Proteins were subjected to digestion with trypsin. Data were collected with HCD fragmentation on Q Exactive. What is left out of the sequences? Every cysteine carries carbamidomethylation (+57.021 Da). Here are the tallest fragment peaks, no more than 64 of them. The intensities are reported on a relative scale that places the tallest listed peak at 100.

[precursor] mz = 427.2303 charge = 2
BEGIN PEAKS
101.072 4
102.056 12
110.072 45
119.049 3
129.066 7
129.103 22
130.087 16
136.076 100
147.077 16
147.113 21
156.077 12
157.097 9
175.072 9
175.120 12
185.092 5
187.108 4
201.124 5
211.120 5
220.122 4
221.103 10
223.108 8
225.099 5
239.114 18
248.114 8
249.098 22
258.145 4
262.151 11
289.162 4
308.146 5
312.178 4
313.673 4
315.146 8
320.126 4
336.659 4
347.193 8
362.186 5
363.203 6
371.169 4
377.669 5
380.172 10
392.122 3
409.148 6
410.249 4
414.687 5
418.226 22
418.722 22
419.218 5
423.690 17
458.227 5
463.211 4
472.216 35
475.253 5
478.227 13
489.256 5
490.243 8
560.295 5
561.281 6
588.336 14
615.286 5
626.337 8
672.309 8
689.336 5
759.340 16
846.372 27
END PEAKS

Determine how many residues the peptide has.
Residue count: 7.

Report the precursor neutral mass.
From (m/z − 1.00728) × 2 we get 852.446 Da.

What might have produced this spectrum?
#1 QHLQAEK (very high, 99%)

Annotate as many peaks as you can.
147.113 y1 | 347.193 y3 | 475.253 y4 | 588.336 y5 | 363.203 y6++ | 129.103 y1-H2O | 130.087 y1-NH3 | 258.145 y2-H2O | 458.227 y4-NH3 | 248.114 b2-H2O | 249.098 b2-NH3 | 362.186 b3-NH3 | 489.256 b4-H2O | 490.243 b4-NH3 | 560.295 b5-H2O | 561.281 b5-NH3 | 689.336 b6-H2O | 101.072 a1 | 418.226 prec-H2O++ | 418.722 prec-NH3++ | 102.056 immonium E | 110.072 immonium H

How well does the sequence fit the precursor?
The error is +0.8 ppm, given a calculated m/z of 427.2300.

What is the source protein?
Myosin-9 (MYH9, P14105, Gallus gallus), residues 932 to 938; number of other genes with the same peptide: 26.